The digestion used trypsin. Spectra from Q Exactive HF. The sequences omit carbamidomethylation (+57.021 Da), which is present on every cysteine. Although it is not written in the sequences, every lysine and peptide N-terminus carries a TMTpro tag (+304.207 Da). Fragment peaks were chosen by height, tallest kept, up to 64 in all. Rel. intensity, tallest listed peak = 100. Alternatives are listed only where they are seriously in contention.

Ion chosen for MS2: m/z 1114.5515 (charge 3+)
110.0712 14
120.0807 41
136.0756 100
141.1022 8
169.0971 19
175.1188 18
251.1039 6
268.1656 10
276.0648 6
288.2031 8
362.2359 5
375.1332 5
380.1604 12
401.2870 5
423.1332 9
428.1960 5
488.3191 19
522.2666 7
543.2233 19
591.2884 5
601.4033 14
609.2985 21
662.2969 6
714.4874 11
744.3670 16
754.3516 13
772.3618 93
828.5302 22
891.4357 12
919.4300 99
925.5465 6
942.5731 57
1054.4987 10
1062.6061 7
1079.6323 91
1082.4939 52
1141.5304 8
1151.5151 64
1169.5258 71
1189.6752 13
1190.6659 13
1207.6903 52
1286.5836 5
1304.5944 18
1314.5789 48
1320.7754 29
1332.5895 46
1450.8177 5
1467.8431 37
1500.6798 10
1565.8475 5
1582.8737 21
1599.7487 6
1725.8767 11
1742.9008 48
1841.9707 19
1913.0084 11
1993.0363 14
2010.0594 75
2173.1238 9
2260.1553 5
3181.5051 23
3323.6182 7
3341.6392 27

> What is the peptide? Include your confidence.
  GCSYFYSYPAVCDFLQHNNLLSILR - secure, 99%

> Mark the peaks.
136.0756 → immonium Y
919.4300 → b5
772.3618 → b4
1079.6323 → y9
2010.0594 → y17
1169.5258 → b7
1151.5151 → b7-H2O
942.5731 → y8
1207.6903 → y10
1082.4939 → b6
1742.9008 → y14
1314.5789 → b19^2
1332.5895 → b8
120.0807 → immonium F
1467.8431 → y12
1320.7754 → y11
3341.6392 → precursor
828.5302 → y7
609.2985 → b3
1582.8737 → y13
543.2233 → int PAVCD
169.0971 → int PA
488.3191 → y4
1841.9707 → y15
1304.5944 → a8
175.1188 → y1
744.3670 → a4
601.4033 → y5
1993.0363 → y17-NH3
110.0712 → immonium H
754.3516 → b4-H2O
1190.6659 → y10-NH3
1189.6752 → y10-H2O
891.4357 → a5
1913.0084 → y16
714.4874 → y6
1725.8767 → y14-NH3
268.1656 → int PAV
1500.6798 → b10
1054.4987 → a6
2173.1238 → y18
423.1332 → int CDF
1141.5304 → a7
288.2031 → y2
141.1022 → int PA-CO
1062.6061 → y9-NH3
522.2666 → b2
251.1039 → int SY
276.0648 → int CD
1599.7487 → b11
925.5465 → y8-NH3
1450.8177 → y12-NH3
591.2884 → b3-H2O
1565.8475 → y13-NH3
401.2870 → y3
428.1960 → int PAVC
2260.1553 → y19
375.1332 → int VCD
362.2359 → b1

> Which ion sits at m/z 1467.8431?
You are looking at y12 at m/z 1467.8431, which corresponds to the last 12 residues (FLQHNNLLSILR), charge 1+.

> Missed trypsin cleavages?
None present.

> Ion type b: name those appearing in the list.
b1, b2, b3, b4, b5, b6, b7, b8, b10, b11 and b19.